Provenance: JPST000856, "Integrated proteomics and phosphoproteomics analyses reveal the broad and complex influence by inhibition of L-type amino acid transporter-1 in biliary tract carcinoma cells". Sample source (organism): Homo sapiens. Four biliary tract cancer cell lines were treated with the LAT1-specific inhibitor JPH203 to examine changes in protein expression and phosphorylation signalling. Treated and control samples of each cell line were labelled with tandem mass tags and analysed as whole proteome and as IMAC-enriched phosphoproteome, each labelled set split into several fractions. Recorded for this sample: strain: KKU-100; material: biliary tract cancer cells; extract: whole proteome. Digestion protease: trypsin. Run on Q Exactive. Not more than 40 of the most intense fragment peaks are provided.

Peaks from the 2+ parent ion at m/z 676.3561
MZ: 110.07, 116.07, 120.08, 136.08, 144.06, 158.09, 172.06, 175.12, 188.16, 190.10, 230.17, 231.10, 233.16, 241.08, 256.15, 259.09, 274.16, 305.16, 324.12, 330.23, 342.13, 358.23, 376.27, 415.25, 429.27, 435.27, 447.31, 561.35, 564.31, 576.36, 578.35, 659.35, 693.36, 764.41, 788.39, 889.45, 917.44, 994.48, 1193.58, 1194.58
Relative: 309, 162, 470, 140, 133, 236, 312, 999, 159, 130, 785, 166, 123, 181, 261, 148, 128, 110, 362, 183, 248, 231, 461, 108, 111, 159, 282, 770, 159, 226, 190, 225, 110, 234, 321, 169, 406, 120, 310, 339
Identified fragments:
175.12	y1
230.17	whole tag
120.08	immonium F
917.44	b6
788.39	b5
158.09	y1-NH3
358.23	b1
659.35	b4
330.23	a1
889.45	a6
564.31	y4
435.27	y3
994.48	y8
429.27	b2
693.36	y5
305.16	y2-NH3
Rank 1: (tmt)-QATEEELFR, 0.99
PTMs: a TMT 6/10/11-plex tag on the N-terminus
Theoretical neutral mass: 1350.6982 Da
Intensity explained: 45%
Backbone bonds with an ion: 6 of 8
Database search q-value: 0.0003
From protein: Probable imidazolonepropionase (AMDHD1, Q96NU7)
Location: 128-136
Organism: Homo sapiens